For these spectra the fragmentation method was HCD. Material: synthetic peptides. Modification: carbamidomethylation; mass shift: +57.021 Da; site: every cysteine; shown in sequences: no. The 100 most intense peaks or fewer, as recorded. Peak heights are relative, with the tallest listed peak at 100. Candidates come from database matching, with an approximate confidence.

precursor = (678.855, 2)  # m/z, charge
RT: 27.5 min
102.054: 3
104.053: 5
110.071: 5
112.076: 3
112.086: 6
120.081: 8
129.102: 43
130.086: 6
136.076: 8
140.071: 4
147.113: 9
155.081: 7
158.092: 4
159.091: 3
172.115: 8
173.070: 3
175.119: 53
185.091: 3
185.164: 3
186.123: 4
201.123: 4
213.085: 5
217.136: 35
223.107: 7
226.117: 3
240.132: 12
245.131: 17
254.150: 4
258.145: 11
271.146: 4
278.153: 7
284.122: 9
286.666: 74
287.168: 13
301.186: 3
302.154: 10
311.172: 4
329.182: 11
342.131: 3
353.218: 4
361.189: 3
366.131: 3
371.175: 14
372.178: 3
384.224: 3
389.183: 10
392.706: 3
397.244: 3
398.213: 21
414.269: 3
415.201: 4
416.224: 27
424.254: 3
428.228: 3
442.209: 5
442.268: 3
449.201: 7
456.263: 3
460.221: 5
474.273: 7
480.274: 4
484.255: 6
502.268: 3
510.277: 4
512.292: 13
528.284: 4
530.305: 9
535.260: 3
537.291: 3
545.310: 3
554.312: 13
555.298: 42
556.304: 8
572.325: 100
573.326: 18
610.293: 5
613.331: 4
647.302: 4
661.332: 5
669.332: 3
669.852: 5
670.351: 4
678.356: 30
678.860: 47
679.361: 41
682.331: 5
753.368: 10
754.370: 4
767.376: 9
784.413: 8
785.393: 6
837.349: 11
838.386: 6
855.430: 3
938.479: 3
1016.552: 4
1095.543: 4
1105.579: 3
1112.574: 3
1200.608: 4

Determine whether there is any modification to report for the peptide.
No, there is none to report.

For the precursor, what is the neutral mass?
1355.695 Da, found by subtracting 1.00728 from the m/z and multiplying the difference by 2.

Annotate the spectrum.
175.119 = y1 | 572.325 = y5 | 784.413 = y7 | 392.706 = y7^2 | 855.430 = y8 | 428.228 = y8^2 | 528.284 = y10^2 | 1112.574 = y11 | 613.331 = y12^2 | 245.131 = b2 | 302.154 = b3 | 389.183 = b4 | 502.268 = b5 | 785.393 = b8 | 158.092 = y1-NH3 | 554.312 = y5-H2O | 669.332 = y6-H2O | 1095.543 = y11-NH3 | 371.175 = b4-H2O | 484.255 = b5-H2O | 555.298 = b6-H2O | 767.376 = b8-H2O | 217.136 = a2 | 361.189 = a4 | 474.273 = a5 | 669.852 = parent-H2O^2 | 678.860 = parent^2 | 155.081 = int(PG) | 185.091 = int(PD-CO) | 201.123 = int(SL) | 213.085 = int(PD) | 240.132 = int(LGS-H2O) | 258.145 = int(LGS) | 284.122 = int(APD) | 329.182 = int(GSLA) | 398.213 = int(PGSR) | 610.293 = int(PDPGSR) | 104.053 = imm M | 112.086 = imm R-NH3 | 372.178 = b4-H2O iso1 | 556.304 = b6-H2O iso1 | 573.326 = y5 iso1 | 670.351 = parent-H2O^2 iso1 | 679.361 = parent^2 iso1

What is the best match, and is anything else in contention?
MLGSLAPDPGSRR
Certainty: confident, 99%

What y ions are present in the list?
y1, y5, y7, y8, y10, y11 and y12.

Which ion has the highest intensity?
Ion y5 is the peak at m/z 572.325: the last 5 residues (PGSRR), charge 1+.